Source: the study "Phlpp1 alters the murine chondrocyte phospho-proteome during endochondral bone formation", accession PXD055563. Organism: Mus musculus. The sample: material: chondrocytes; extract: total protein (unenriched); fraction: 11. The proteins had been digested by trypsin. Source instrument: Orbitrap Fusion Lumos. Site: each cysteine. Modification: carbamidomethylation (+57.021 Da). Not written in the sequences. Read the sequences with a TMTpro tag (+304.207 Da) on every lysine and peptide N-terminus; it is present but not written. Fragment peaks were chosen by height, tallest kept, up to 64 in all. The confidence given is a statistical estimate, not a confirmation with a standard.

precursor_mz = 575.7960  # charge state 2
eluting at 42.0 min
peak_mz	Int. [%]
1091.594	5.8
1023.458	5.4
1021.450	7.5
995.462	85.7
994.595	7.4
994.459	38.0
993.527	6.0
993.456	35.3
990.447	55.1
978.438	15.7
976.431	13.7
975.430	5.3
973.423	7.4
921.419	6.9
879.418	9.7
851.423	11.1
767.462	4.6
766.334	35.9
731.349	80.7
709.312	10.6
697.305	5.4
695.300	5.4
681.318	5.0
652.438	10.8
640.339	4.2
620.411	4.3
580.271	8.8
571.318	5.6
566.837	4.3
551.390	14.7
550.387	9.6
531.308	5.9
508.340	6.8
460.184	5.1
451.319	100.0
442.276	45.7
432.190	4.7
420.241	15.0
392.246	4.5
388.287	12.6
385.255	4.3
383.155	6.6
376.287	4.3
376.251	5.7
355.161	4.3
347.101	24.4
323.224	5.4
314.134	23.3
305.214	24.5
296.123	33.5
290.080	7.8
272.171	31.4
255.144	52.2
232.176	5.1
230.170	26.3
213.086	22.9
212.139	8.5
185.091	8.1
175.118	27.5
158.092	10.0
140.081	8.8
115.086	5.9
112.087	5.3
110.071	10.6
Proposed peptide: DCEGLPR (confident)
PTMs: only the fixed ones | Calculated mass: 1149.5773 Da | Precursor mass error: +0.1 ppm | Bond coverage: 6 of 6 | Protein: 5'-3' exoribonuclease 2 (Xrn2, Q9DBR1) | Stretches of unproven order: none
Ion assignments: y1 175.118 | y2 272.171 | y3 385.255 | y4 442.276 | y5 571.318 | y6 731.349 | b1 420.241 | b2 580.271 | b3 709.312 | b4 766.334 | b5 879.418 | y1-NH3 158.092 | y2-NH3 255.144 | a1 392.246 | a3 681.318 | a5 851.423 | internal CEG 347.101 | internal CEGL 460.184 | R-NH3 immonium 112.087 | cleaved tag 305.214